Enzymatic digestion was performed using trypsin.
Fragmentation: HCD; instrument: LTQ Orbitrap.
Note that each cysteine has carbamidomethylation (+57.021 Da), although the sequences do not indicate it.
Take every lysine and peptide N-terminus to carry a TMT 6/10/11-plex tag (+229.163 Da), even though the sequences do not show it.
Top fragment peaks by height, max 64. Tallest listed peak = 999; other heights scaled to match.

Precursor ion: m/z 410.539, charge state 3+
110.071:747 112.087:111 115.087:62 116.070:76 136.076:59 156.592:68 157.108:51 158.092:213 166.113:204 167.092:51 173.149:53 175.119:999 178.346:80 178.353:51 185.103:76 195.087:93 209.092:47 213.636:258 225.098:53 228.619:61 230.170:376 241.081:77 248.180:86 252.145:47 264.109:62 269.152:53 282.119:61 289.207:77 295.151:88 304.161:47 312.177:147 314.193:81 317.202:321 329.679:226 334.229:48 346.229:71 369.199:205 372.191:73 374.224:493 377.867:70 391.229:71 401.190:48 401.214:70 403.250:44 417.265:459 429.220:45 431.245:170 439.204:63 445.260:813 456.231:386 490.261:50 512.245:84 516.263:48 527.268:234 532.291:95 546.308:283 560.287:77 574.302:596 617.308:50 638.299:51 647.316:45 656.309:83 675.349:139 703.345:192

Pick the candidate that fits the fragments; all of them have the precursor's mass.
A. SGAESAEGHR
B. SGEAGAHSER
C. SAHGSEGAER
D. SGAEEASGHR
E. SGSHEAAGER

Answer: D

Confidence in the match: 0.99
Annotated peaks:
110.071	imm(H)
112.087	imm(R-NH3)
156.592	y2 2+
157.108	y1-H2O
158.092	y1-NH3
167.092	int GH-CO
175.119	y1
185.103	y3 2+
195.087	int GH
228.619	y4 2+
230.170	whole tag
264.109	int SGH-H2O
282.119	int SGH
289.207	a1
295.151	y2-NH3
312.177	y2
317.202	b1
346.229	a2
369.199	y3
374.224	b2
417.265	a3
439.204	y4-NH3
445.260	b3
456.231	y4
527.268	y5
546.308	a4
574.302	b4
638.299	y6-H2O
656.309	y6
675.349	a5
703.345	b5